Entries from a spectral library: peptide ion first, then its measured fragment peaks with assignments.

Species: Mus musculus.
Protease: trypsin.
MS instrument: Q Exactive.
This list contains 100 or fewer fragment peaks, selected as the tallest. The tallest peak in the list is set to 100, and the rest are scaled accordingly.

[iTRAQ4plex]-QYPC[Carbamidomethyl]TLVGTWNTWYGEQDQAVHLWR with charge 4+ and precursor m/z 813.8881
102.055	8	E immonium
104.053	18	?
110.071	22	H immonium
120.081	41	?
130.065	20	?
132.081	9	?
136.076	37	Y immonium
145.108	23	whole tag
159.092	100	W immonium
169.133	10	?
175.119	46	y1+
183.149	24	?
185.092	9	?
185.165	10	?
187.071	13	?
201.123	11	?
211.144	26	?
215.139	13	?
216.098	14	?
216.146	10	?
217.137	10	?
225.103	9	?
260.139	16	?
273.168	19	b1+
284.103	8	?
288.134	15	?
291.215	73	?
298.119	12	?
300.119	50	?
310.212	10	?
329.231	27	?
343.175	20	?
345.225	11	?
352.181	11	?
357.157	9	?
361.198	25	y2+
361.228	26	?
384.168	9	int. TWN-H2O
385.208	16	?
388.267	20	?
396.764	10	?
402.177	14	int. TWN
404.299	20	?
410.761	11	?
413.150	8	?
413.203	21	?
422.255	50	?
436.231	57	b2+
442.314	38	?
448.219	16	?
452.274	39	?
458.310	25	?
474.282	24	y3+
482.225	10	?
485.322	8	?
500.235	9	?
504.762	11	?
512.300	9	?
521.323	21	?
540.293	26	?
551.342	51	?
555.399	21	?
602.304	20	?
611.342	54	y4+
622.372	56	?
629.411	61	?
664.427	23	?
693.314	14	b4+
702.469	14	?
710.411	21	y5+
721.446	73	?
750.337	9	?
751.365	10	y12++
766.390	16	?
770.380	10	?
776.354	35	b5-H2O+
781.449	23	y6+
794.364	30	b5+
819.397	25	?
820.516	32	?
825.533	29	?
866.401	18	?
879.453	8	a6+
889.435	12	b6-H2O+
892.486	9	y7-NH3+
895.432	49	?
907.447	29	b6+
909.508	30	y7+
931.578	39	?
932.478	13	?
933.603	15	?
1006.517	16	b7+
1008.521	12	?
1024.531	19	y8+
1063.526	12	?
1146.566	13	b9-H2O+
1152.593	12	y9+
1164.568	18	?
1338.656	32	y11+
1501.717	23	y12+
Certainty: 0.99

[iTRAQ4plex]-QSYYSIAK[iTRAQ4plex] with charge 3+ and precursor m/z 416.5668
102.055	2	?
107.049	4	?
110.071	14	?
112.087	4	?
119.049	3	?
120.081	7	?
130.065	2	?
133.043	2	?
136.076	73	Y immonium
138.091	2	?
145.108	37	whole tag
157.097	3	?
158.093	10	?
159.092	8	?
163.118	3	?
169.134	4	?
171.598	2	?
173.129	14	int. SI-CO
175.119	46	?
188.151	5	?
197.129	3	?
201.124	3	int. SI
216.145	7	?
223.108	2	?
223.155	2	?
227.176	2	?
228.182	5	?
230.198	6	?
232.141	3	?
240.656	2	?
244.177	3	?
245.172	4	a1+
246.157	2	?
246.193	4	?
248.138	3	?
255.109	2	?
255.145	3	?
258.193	7	?
269.124	6	?
272.135	5	?
273.168	23	b1+
284.197	3	?
285.168	3	?
287.134	6	?
289.162	4	?
291.215	64	y1+
292.140	4	?
301.199	5	?
303.178	8	?
317.194	3	?
327.966	3	?
332.204	2	a2+
342.189	6	b2-H2O+
343.246	3	?
345.189	4	?
345.225	2	y2-NH3+
345.976	5	?
348.236	7	?
360.200	19	b2+
360.247	4	?
362.252	100	y2+
367.204	4	?
370.258	2	?
372.237	2	?
388.231	7	?
388.268	7	?
397.195	3	?
398.251	4	?
408.236	17	?
428.273	6	?
428.299	6	?
436.231	17	?
443.224	3	?
460.252	12	?
465.257	2	?
475.336	13	y3+
477.254	4	?
485.283	11	?
493.254	6	?
495.269	26	a3+
499.373	2	?
505.252	10	b3-H2O+
522.268	2	?
523.264	34	b3+
527.367	4	?
541.358	3	?
549.316	3	?
552.328	3	?
556.309	3	?
562.369	9	y4+
573.335	30	?
596.316	4	?
618.337	3	?
649.306	4	?
658.332	9	a4+
686.327	10	b4+
686.419	32	?
689.374	9	?
755.348	13	b5-H2O+
773.360	3	b5+
Certainty: 0.99

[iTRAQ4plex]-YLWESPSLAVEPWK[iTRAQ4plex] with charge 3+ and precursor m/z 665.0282
101.071	5	?
102.055	6	E immonium
110.071	8	?
120.076	6	?
120.081	71	?
130.065	6	?
133.043	9	?
136.076	22	Y immonium
143.118	11	?
145.097	5	?
145.109	20	whole tag
157.097	5	int. SP-CO
158.092	6	?
159.092	14	W immonium
162.021	5	?
164.920	5	?
167.081	11	int. SP-H2O
173.092	7	?
175.119	34	?
179.049	10	?
181.097	6	?
185.056	5	?
185.092	6	int. SP
185.165	9	?
186.088	7	?
199.071	8	?
201.124	12	int. SL
211.144	11	?
215.139	5	?
228.183	6	?
229.119	11	int. VE
243.134	11	?
246.156	14	?
254.113	10	?
255.110	7	?
256.144	14	int. PW-CO
258.091	7	?
272.135	7	?
280.166	6	?
284.141	10	int. PW
287.677	20	y3++
291.215	83	y1+
296.106	5	?
308.173	13	b1+
328.113	7	?
346.183	6	?
348.234	5	?
359.241	10	?
362.252	6	?
371.176	7	?
398.181	14	?
412.208	8	?
421.258	17	b2+
435.199	8	?
445.250	11	?
473.287	6	?
477.294	46	y2+
486.244	6	?
486.304	11	?
487.281	7	?
495.248	7	?
522.286	6	?
542.496	5	?
558.337	9	?
561.305	8	?
574.348	100	y3+
579.343	8	a3+
607.335	30	b3+
636.244	13	?
645.337	14	?
646.336	18	?
652.343	6	?
657.405	9	?
672.380	10	?
685.378	31	y4-H2O+
692.343	6	?
703.393	10	y4+
709.360	21	?
712.409	6	?
736.379	36	b4+
745.403	9	?
760.358	12	?
763.418	7	?
772.429	21	?
802.457	10	y5+
805.400	28	b5-H2O+
820.389	6	?
822.445	7	?
823.409	37	b5+
829.387	9	?
847.395	16	?
914.514	8	?
915.510	8	?
954.534	6	?
963.348	20	?
989.483	33	b7-H2O+
1007.488	25	b7+
1108.512	5	?
1110.418	9	?
1192.618	6	?
Certainty: 0.99

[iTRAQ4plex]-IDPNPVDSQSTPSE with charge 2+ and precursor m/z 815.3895
101.071	6	Q immonium
102.055	5	E immonium
104.612	3	?
106.240	4	?
110.071	7	?
120.994	4	?
138.055	9	?
145.109	24	whole tag
148.060	5	y1+
155.081	9	?
157.097	22	int. PS-CO
158.092	5	?
169.134	7	?
171.112	5	?
175.119	26	?
185.092	37	int. PS
198.087	7	?
204.098	14	?
212.103	15	int. PN
216.146	7	?
217.081	6	y2-H2O+
222.123	10	?
228.183	8	?
235.092	48	y2+
252.898	6	?
258.193	12	b1+
269.124	18	?
270.109	19	?
289.210	6	?
291.214	31	?
292.104	7	?
303.180	5	?
312.155	24	int. PVD
313.114	5	?
314.135	10	y3-H2O+
324.167	6	?
332.145	100	y3+
341.145	21	?
355.069	7	?
357.093	8	?
358.171	45	?
373.220	70	b2+
388.268	7	?
414.247	7	?
414.284	8	?
433.190	10	y4+
509.186	8	?
523.252	14	int. PNPVD
584.316	84	b4+
681.368	12	b5+
752.446	9	a6+
771.176	7	?
780.433	16	b6+
895.471	26	b7+
982.494	11	b8+
1308.229	6	?
1464.539	7	?
Certainty: 0.99

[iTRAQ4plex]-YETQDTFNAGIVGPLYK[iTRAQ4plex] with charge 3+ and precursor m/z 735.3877
101.071	6	Q immonium
110.071	6	?
120.081	28	F immonium
127.087	6	int. GP-CO
129.066	5	int. AG
133.061	6	?
136.076	6	Y immonium
143.117	4	?
145.109	18	whole tag
155.082	8	int. GP
158.092	4	int. NA-CO
175.119	11	?
183.113	9	?
183.149	9	int. PL-CO
186.088	8	int. NA
197.128	6	?
200.139	5	?
201.124	5	?
211.143	4	int. PL
225.123	5	?
226.082	6	?
228.134	4	?
228.182	9	?
229.118	26	?
240.098	5	?
242.150	5	int. AGI
243.108	4	int. NAG
244.093	29	int. QD
246.144	6	?
258.108	8	?
260.137	5	?
262.119	9	int. FN
268.165	6	int. GPL
291.215	100	y1+
298.140	11	?
308.174	6	b1+
310.213	8	?
332.711	6	y4++
338.207	24	?
339.166	10	?
340.150	4	?
343.160	4	?
357.177	28	?
387.188	6	?
393.212	4	?
401.263	23	?
402.246	38	y6-NH3++
407.228	11	?
419.274	40	?
432.697	4	?
437.216	9	b2+
441.703	5	?
453.234	31	?
454.278	54	y2+
470.261	15	?
475.271	5	?
492.232	4	?
506.230	4	?
520.252	5	b3-H2O+
532.358	32	?
538.264	7	b3+
555.290	4	?
567.362	11	y3+
581.293	13	?
607.776	17	?
627.777	4	?
638.325	4	a4+
642.405	5	?
643.388	19	?
648.310	5	b4-H2O+
660.418	20	?
662.350	4	?
664.415	30	y4+
666.321	11	b4+
680.362	11	?
718.374	5	?
721.438	51	y5+
754.423	5	?
771.449	14	?
772.442	8	?
781.349	35	b5+
789.460	55	?
820.505	23	y6+
838.384	4	?
864.387	24	b6-H2O+
882.396	23	b6+
888.528	21	?
990.610	4	y8+
999.562	4	?
1001.470	4	a7+
1009.517	6	?
1011.456	7	b7-H2O+
1029.461	8	b7+
1080.547	5	?
1143.506	10	b8+
1211.589	4	?
1214.545	5	b9+
1254.550	5	b10-NH3+
1271.566	8	b10+
1326.612	8	?
Certainty: 0.99

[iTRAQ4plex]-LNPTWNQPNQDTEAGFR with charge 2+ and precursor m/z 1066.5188
100.033	3	?
101.071	6	Q immonium
101.087	6	?
109.493	4	?
118.718	5	?
120.081	9	F immonium
136.076	7	?
136.654	5	?
143.854	5	?
145.108	63	whole tag
149.558	9	?
149.568	5	?
149.589	8	?
149.598	10	?
149.609	11	?
149.619	29	?
149.641	30	?
149.652	14	?
149.661	9	?
149.672	7	?
149.682	7	?
149.692	7	?
158.092	15	y1-NH3+
159.091	25	W immonium
162.135	9	?
175.119	36	y1+
181.096	9	int. PT-H2O
195.076	8	?
199.107	10	int. PT
212.103	30	int. NP
218.111	7	?
223.107	8	?
228.088	17	?
230.198	19	a1+
231.097	9	int. TE
256.083	8	?
258.193	38	b1+
279.098	8	?
284.103	8	?
291.215	45	?
295.140	9	?
305.161	11	y2-NH3+
340.160	13	int. NQP
344.242	9	a2+
362.182	10	y3-NH3+
367.177	14	int. PTW-H2O
372.236	80	b2+
379.209	24	y3+
384.141	22	?
385.188	10	int. PTW
433.218	13	y4-NH3+
450.246	63	y4+
454.279	18	?
455.189	21	int. PNQD
469.289	14	b3+
471.238	8	?
497.710	8	?
499.230	8	int. NPTW
526.312	16	?
542.343	9	a4+
552.327	33	b4-H2O+
570.336	25	b4+
579.289	20	y5+
636.311	10	?
680.335	100	y6+
694.418	10	?
760.324	8	?
795.361	15	y7+
870.461	11	b6+
923.427	9	y8+
1037.462	14	y9+
1049.547	18	?
1117.494	12	y10-NH3+
1134.515	96	y10+
1245.551	15	y11-NH3+
1376.608	30	y12+
1562.694	12	y13+
1572.443	10	?
1794.010	8	?
1914.361	8	?
Certainty: 0.99